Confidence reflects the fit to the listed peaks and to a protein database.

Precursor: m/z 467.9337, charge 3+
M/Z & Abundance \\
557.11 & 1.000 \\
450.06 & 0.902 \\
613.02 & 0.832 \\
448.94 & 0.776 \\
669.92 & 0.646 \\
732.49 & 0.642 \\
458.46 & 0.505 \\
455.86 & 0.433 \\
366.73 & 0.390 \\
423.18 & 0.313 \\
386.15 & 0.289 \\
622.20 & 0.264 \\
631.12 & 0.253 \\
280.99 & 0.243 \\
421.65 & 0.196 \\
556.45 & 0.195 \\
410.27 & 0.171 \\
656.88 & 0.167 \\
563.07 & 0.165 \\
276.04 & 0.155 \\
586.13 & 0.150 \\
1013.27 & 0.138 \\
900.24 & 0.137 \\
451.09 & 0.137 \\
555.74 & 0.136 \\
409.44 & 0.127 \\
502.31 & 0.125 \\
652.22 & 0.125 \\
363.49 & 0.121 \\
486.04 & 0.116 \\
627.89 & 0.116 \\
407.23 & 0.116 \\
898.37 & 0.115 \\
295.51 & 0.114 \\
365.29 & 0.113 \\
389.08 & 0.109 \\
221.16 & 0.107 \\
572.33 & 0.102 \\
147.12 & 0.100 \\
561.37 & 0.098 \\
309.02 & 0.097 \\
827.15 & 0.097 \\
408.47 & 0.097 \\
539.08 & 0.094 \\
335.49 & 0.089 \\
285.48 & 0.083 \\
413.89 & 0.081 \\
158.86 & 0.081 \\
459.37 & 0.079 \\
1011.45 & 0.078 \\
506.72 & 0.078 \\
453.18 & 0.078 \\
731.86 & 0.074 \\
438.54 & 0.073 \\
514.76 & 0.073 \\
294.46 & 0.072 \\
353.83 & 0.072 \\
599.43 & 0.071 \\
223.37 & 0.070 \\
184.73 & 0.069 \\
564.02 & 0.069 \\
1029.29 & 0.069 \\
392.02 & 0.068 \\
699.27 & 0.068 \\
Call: ASDVLAITEILEK
Certainty: 99%
Modified residues: none
Theoretical neutral mass: 1400.7763 Da
Precursor error: +2.1 ppm
Matched intensity: 39%
Bond coverage: 10 of 12
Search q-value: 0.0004
Source protein: Pyruvate kinase (C8U37_10753, A0A2T5ILI6)
Location: 197-209
Measured neutral mass: 1400.779 Da
Assignments:
* 147.12 = y1
* 158.86 = b2
* 276.04 = y2
* 335.49 = b7 2+
* 366.73 = y6 2+
* 386.15 = b8 2+
* 389.08 = y3
* 423.18 = y7 2+
* 458.46 = y8 2+
* 486.04 = b5
* 502.31 = y4
* 539.08 = b6-H2O
* 557.11 = b6
* 622.20 = y11 2+
* 631.12 = y5
* 732.49 = y6
* 900.24 = b9
* 1011.45 = y9-H2O
* 1013.27 = b10
* 1029.29 = y9

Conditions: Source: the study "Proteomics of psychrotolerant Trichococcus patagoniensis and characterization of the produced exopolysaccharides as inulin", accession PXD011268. The origin of the sample is Trichococcus patagoniensis. Sample conditions: strain: DSM 18806T; material: cells; treatment: growth at 30 °C; extract: French press lysate, in-gel tryptic digest; fraction: gel slice a. The digestion used trypsin. Instrument: LTQ Orbitrap, CID. Fragment m/z values are accurate only to about 0.5.